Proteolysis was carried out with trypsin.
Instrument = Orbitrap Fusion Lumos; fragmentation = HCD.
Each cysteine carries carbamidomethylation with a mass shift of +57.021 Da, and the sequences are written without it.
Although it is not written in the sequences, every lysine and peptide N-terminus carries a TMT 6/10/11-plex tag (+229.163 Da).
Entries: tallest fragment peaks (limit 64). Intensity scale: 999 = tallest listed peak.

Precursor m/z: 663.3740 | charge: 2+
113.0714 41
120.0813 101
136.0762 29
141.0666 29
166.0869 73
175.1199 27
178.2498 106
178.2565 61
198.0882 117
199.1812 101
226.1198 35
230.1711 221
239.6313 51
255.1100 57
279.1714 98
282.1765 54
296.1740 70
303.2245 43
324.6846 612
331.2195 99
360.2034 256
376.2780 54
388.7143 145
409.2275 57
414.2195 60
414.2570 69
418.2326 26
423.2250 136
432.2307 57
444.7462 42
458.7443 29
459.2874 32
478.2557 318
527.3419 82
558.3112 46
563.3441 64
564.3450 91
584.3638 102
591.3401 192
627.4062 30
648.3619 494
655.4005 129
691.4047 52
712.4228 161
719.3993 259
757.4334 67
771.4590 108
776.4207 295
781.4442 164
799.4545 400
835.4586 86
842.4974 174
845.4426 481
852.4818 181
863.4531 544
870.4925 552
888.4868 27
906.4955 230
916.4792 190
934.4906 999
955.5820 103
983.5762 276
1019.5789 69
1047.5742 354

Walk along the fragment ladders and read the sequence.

The 2+ precursor at m/z 663.3740 corresponds to a neutral mass of 1324.733 Da.

Starting from a proton (1.007), the b series reads from the N-terminus:
b1 331.2195: +330.2122 = T with the terminal +229.16
b2 478.2557: +147.0362 = M(+15.99)
b3 591.3401: +113.0844 = L/I
b4 648.3619: +57.0218 = G
b5 719.3993: +71.0374 = A
b6 776.4207: +57.0214 = G
b7 863.4531: +87.0324 = S
b8 934.4906: +71.0375 = A
b9 1047.5742: +113.0836 = L/I
Whole peptide (MH+, less water) minus the last b ion: 260.16 = possibly F + L/I

Together the steps give TM[Oxidation]LGAGSAL(260.16 Da), with each open stretch written as its mass. L is written for L/I.

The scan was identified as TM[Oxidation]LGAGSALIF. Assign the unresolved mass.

- IF: calculated 260.152, observed 260.16
The whole peptide comes to 1324.726 Da, against 1324.733 measured.

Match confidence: very high, 99%
Marked peaks: 934.4906 -> b8, 870.4925 -> b8-CH4SO, 863.4531 -> b7, 648.3619 -> b4, 845.4426 -> b7-H2O, 799.4545 -> b7-CH4SO, 1047.5742 -> b9, 478.2557 -> b2, 776.4207 -> b6, 983.5762 -> b9-CH4SO, 719.3993 -> b5, 906.4955 -> a8, 230.1711 -> intact tag, 591.3401 -> b3, 916.4792 -> b8-H2O, 712.4228 -> b6-CH4SO, 655.4005 -> b5-CH4SO, 584.3638 -> b4-CH4SO, 120.0813 -> imm(F), 331.2195 -> b1, 279.1714 -> y2, 835.4586 -> a7, 527.3419 -> b3-CH4SO, 166.0869 -> y1, 414.2570 -> b2-CH4SO, 1019.5789 -> a9, 563.3441 -> a3, 691.4047 -> a5, 303.2245 -> a1